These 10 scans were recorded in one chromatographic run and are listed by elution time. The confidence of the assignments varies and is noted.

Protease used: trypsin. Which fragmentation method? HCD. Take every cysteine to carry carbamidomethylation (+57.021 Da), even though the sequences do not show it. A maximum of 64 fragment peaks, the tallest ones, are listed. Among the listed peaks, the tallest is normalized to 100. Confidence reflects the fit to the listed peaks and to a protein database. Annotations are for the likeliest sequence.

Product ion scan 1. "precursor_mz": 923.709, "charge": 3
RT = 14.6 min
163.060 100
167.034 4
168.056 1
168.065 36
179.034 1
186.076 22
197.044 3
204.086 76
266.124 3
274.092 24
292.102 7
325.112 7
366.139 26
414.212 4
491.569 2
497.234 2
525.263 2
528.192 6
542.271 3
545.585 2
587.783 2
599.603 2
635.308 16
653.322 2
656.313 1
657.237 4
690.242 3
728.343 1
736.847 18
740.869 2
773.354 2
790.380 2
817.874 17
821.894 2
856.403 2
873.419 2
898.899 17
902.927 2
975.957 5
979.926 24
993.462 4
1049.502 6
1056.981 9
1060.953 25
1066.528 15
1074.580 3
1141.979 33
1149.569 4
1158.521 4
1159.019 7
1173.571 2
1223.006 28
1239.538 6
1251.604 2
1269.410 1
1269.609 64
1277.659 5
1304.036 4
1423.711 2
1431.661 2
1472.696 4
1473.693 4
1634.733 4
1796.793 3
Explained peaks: 525.263 y4, 653.322 y5, 790.380 y6, 414.212 b3, 542.271 b4, 656.313 b5, 635.308 y5-H2O, 773.354 y6-NH3, 168.065 ox HexNAc-2H2O, 186.076 ox HexNAc-H2O, 204.086 ox HexNAc, 366.139 ox HexHexNAc, 491.569 Y2^3, 528.192 ox Hex2HexNAc, 545.585 Y3^3, 599.603 Y4^3, 736.847 Y2^2, 817.874 Y3^2, 898.899 Y4^2, 979.926 Y5^2, 1066.528 Y0, 1269.609 Y1, 1472.696 Y2, 1634.733 Y3, 1796.793 Y4, 266.124 int. HQ, 1473.693 Y2 13C
Best candidate: YIHQNYTK carrying about 1703 Da of N-glycan of unsettled composition
Est. probability: 90%

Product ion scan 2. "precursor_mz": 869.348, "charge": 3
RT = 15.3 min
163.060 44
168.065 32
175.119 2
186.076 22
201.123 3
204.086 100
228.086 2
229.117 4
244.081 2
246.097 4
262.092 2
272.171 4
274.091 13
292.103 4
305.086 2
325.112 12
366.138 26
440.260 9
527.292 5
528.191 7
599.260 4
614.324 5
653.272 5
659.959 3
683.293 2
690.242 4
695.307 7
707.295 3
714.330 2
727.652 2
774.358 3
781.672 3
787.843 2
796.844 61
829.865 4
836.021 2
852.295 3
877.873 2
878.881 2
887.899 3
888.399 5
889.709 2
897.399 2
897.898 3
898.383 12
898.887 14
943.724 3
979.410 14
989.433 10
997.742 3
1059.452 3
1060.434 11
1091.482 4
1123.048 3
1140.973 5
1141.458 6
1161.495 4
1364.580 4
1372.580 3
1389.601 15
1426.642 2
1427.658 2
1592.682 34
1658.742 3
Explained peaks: 175.119 y1, 272.171 y2, 440.260 y4, 527.292 y5, 614.324 y6, 774.358 y7, 888.399 y8, 1161.495 y11, 229.117 b2, 201.123 a2, 168.065 ox HexNAc-2H2O, 186.076 ox HexNAc-H2O, 204.086 ox HexNAc, 366.138 ox HexHexNAc, 528.191 ox Hex2HexNAc, 599.260 Y2^3, 653.272 Y3^3, 695.307 Y0^2, 707.295 Y4^3, 796.844 Y1^2, 898.383 Y2^2, 979.410 Y3^2, 1060.434 Y4^2, 1141.458 Y5^2, 1389.601 Y0, 1592.682 Y1, 898.887 Y2^2 13C
Best candidate: VESGENCSSPAPR, glycosylated (about 1216 Da of glycan, composition uncertain)
Est. probability: 90%

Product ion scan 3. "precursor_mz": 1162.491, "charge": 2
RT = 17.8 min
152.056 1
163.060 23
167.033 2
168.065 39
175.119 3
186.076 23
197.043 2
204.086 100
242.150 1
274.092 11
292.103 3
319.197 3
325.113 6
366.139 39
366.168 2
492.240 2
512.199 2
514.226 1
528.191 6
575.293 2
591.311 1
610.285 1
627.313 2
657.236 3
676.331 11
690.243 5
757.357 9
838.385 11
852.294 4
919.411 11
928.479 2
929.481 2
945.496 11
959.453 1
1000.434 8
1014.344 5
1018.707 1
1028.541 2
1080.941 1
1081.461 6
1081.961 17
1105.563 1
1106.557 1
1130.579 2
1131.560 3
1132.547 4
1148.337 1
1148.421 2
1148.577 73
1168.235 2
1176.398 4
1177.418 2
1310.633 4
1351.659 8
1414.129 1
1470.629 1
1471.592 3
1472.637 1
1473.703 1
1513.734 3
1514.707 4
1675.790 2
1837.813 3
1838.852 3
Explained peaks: 319.197 y3, 514.226 b5, 627.313 b6, 610.285 b6-NH3, 168.065 ox HexNAc-2H2O, 186.076 ox HexNAc-H2O, 204.086 ox HexNAc, 366.139 ox HexHexNAc, 528.191 ox Hex2HexNAc, 676.331 Y2^2, 757.357 Y3^2, 838.385 Y4^2, 919.411 Y5^2, 945.496 Y0, 1148.577 Y1, 1351.659 Y2, 1513.734 Y3, 1675.790 Y4, 1837.813 Y5
Best candidate: DAVNNITAK carrying about 1378 Da of N-glycan of unsettled composition
Est. probability: 90%

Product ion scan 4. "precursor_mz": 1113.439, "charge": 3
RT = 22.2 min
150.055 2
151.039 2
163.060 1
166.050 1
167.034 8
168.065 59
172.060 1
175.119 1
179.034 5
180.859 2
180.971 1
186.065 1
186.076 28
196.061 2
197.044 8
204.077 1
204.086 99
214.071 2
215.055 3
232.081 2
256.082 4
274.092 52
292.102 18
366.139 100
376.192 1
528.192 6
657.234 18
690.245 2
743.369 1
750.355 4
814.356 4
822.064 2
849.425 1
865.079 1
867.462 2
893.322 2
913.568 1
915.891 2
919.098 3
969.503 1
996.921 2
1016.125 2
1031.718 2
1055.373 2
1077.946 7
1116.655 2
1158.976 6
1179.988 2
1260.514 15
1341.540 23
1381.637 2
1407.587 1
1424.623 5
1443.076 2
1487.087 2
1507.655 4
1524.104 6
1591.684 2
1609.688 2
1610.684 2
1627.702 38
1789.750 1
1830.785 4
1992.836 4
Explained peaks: 175.119 y1, 376.192 y3, 750.355 y6, 849.425 y7, 168.065 ox HexNAc-2H2O, 186.076 ox HexNAc-H2O, 204.086 ox HexNAc, 274.092 ox NeuAc-H2O, 292.102 ox NeuAc, 366.139 ox HexHexNAc, 528.192 ox Hex2HexNAc, 657.234 ox HexHexNAcNeuAc, 996.921 Y2+Fuc^2, 1789.750 Y1+Fuc, 1992.836 Y2+Fuc
Best candidate: M[+15.9949]DGASN[+1897.6821]VTCINSR
Est. probability: 90%
Calculated monoisotopic mass: 3337.2954 Da

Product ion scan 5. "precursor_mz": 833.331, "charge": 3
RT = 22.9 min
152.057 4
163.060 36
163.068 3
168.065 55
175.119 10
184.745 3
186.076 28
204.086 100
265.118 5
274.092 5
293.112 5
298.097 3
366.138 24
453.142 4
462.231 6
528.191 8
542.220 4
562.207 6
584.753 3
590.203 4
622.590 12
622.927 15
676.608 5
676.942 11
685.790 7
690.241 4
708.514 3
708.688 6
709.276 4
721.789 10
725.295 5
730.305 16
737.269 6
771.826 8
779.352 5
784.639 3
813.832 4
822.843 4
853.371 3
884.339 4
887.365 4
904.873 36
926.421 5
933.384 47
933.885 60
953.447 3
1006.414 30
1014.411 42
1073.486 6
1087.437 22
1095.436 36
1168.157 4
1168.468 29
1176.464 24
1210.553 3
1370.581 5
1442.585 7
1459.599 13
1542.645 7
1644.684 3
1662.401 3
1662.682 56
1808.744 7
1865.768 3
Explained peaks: 175.119 y1, 462.231 y4, 293.112 b2, 453.142 b3, 590.203 b4, 737.269 b5, 884.339 b6, 265.118 a2, 562.207 a4, 709.276 a5, 168.065 ox HexNAc-2H2O, 186.076 ox HexNAc-H2O, 204.086 ox HexNAc, 366.138 ox HexHexNAc, 528.191 ox Hex2HexNAc, 622.590 Y2^3, 676.608 Y3^3, 730.305 Y0^2, 784.639 Y5^3, 904.873 Y1+Fuc^2, 933.384 Y2^2, 1006.414 Y2+Fuc^2, 1014.411 Y3^2, 1095.436 Y4^2, 1176.464 Y5^2, 1459.599 Y0, 1662.682 Y1, 1808.744 Y1+Fuc, 1865.768 Y2, 298.097 int. CH, 622.927 Y2^3 13C, 676.942 Y3^3 13C, 933.885 Y2^2 13C
Best candidate: YECHFFNGTER with an N-glycan of about 1038 Da, composition not settled
Est. probability: 90%

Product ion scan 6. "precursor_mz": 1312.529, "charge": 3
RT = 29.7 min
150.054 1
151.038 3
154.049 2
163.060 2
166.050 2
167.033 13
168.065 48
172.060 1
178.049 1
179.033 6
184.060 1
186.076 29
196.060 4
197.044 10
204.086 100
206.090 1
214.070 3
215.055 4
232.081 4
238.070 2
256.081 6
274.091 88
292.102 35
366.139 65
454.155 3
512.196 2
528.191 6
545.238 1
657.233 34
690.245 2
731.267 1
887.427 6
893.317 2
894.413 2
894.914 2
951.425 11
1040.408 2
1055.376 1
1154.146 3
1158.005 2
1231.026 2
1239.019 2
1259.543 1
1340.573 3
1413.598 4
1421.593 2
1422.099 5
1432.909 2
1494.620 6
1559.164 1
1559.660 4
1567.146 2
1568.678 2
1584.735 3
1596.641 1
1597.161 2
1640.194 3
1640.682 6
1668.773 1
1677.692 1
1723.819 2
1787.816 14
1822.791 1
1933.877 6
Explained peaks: no assignments
Best candidate: unknown

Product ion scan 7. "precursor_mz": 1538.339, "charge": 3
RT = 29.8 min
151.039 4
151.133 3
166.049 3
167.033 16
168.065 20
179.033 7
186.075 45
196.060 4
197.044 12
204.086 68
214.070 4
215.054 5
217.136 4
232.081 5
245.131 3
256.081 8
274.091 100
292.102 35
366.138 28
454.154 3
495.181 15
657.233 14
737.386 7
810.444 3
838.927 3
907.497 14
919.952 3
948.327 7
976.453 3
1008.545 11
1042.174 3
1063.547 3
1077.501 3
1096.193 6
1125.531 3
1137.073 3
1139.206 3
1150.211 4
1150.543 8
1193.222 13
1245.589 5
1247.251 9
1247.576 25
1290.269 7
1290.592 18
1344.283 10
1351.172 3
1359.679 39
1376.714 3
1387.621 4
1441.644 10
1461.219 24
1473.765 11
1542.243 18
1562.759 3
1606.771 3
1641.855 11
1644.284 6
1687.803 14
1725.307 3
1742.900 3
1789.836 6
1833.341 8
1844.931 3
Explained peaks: no assignments
Best candidate: none found

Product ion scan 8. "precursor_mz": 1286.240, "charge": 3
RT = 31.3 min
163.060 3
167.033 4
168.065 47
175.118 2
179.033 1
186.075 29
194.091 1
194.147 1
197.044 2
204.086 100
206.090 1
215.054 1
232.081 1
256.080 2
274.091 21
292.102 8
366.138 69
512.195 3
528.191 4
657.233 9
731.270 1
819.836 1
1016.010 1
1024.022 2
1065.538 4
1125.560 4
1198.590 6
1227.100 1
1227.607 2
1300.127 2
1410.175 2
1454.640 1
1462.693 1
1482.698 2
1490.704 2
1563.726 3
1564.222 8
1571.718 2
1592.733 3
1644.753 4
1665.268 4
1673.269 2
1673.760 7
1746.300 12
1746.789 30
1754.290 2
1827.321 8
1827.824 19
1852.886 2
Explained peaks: no assignments
Best candidate: no confident match

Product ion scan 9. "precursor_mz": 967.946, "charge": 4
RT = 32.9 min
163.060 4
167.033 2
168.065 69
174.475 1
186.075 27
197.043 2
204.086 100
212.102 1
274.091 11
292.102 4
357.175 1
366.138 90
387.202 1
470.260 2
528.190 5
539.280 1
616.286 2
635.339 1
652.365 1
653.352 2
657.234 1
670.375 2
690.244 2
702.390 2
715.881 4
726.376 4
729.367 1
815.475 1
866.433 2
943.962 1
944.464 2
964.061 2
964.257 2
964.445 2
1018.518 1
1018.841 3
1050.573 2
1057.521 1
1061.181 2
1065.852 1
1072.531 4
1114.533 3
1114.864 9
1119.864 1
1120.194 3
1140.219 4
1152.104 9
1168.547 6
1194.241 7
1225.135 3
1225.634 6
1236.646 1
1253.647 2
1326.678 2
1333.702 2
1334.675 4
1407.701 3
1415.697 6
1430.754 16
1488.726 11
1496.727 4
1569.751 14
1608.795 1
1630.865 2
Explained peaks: 616.286 y5, 729.367 y6, 866.433 y7, 1236.646 y11, 1333.702 y12, 1430.754 y13, 715.881 y13^2, 1630.865 y15, 357.175 b3, 470.260 b4, 670.375 b6, 539.280 b5-H2O, 652.365 b6-H2O, 653.352 b6-NH3, 168.065 ox HexNAc-2H2O, 186.075 ox HexNAc-H2O, 204.086 ox HexNAc, 366.138 ox HexHexNAc, 528.190 ox Hex2HexNAc, 1050.573 Y0^2, 1152.104 Y1^2, 1225.135 Y1+Fuc^2, 1253.647 Y2^2, 1326.678 Y2+Fuc^2, 1334.675 Y3^2, 1415.697 Y4^2, 1496.727 Y5^2, 1225.634 Y1+Fuc^2 13C
Best candidate: LENISLPPGLSIHIHCTAK, glycosylated (about 1769 Da of glycan, composition uncertain)
Est. probability: 90%

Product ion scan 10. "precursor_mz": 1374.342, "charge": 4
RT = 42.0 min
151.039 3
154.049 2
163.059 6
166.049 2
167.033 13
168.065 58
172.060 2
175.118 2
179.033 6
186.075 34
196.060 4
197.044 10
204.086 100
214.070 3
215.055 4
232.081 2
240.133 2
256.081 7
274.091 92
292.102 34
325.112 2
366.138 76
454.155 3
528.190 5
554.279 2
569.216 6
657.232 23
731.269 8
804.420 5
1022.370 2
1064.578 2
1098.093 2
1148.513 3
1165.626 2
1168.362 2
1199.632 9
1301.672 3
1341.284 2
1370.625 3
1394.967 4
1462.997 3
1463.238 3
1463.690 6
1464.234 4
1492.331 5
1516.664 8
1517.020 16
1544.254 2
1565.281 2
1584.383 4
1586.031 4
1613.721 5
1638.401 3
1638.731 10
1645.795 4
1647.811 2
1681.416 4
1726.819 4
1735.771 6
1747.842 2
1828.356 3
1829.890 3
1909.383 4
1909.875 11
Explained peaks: 175.118 y1, 554.279 y4, 804.420 y6, 1064.578 y8, 1165.626 y9, 240.133 b3-H2O, 168.065 ox HexNAc-2H2O, 186.075 ox HexNAc-H2O, 204.086 ox HexNAc, 274.091 ox NeuAc-H2O, 292.102 ox NeuAc, 366.138 ox HexHexNAc, 528.190 ox Hex2HexNAc, 657.232 ox HexHexNAcNeuAc, 1098.093 Y0^2, 1199.632 Y1^2, 1463.238 Y4^2, 1544.254 Y5^2
Best candidate: LGSFEGLVN[+3298.1534]LTFIHLQHNR isolated at M+1
Est. probability: 90%
Calculated monoisotopic mass: 5492.3181 Da